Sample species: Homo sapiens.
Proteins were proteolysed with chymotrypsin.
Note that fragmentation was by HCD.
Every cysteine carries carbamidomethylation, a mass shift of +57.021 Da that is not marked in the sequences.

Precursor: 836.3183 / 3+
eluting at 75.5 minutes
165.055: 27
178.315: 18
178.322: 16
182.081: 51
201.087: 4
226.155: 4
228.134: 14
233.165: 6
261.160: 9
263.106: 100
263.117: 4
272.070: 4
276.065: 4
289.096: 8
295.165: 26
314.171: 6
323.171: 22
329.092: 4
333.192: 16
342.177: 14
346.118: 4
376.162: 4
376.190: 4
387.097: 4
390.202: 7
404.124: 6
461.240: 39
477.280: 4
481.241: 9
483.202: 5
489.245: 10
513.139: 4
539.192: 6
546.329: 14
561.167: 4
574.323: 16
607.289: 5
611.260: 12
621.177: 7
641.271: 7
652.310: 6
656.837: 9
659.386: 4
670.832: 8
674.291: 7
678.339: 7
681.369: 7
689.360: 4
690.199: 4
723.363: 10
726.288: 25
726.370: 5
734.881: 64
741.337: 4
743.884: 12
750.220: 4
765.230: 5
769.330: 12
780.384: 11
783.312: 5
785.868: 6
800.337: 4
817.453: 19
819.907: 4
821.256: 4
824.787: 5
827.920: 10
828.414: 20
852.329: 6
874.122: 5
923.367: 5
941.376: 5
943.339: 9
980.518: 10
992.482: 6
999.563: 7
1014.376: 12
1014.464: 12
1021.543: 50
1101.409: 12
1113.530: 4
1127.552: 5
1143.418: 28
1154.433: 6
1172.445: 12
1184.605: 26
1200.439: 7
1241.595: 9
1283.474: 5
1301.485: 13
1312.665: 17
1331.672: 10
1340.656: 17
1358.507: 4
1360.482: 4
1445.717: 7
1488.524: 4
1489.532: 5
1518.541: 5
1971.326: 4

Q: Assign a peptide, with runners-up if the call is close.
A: SAPPQCQDGCAEGCQCDSGFLY
Chance of being right: 0.99
Runners-up: nothing close

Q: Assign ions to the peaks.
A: {"182.081": "y1+", "295.165": "y2+", "481.241": "b5+", "641.271": "b6+", "769.330": "b7+", "941.376": "b9+", "1101.409": "b10+", "1172.445": "b11+", "1301.485": "b12+", "1358.507": "b13+", "1518.541": "b14+", "923.367": "b9-H2O+", "1154.433": "b11-H2O+", "1283.474": "b12-H2O+", "228.134": "a3+", "741.337": "a7+"}

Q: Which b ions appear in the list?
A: b5, b6, b7, b9, b10, b11, b12, b13 and b14.

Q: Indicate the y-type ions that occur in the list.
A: y1 and y2.

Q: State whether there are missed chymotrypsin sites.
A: Yes: after F20 and L21 (2 in all).

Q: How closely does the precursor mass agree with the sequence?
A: The calculated m/z is 836.3171, so the error is +1.5 ppm.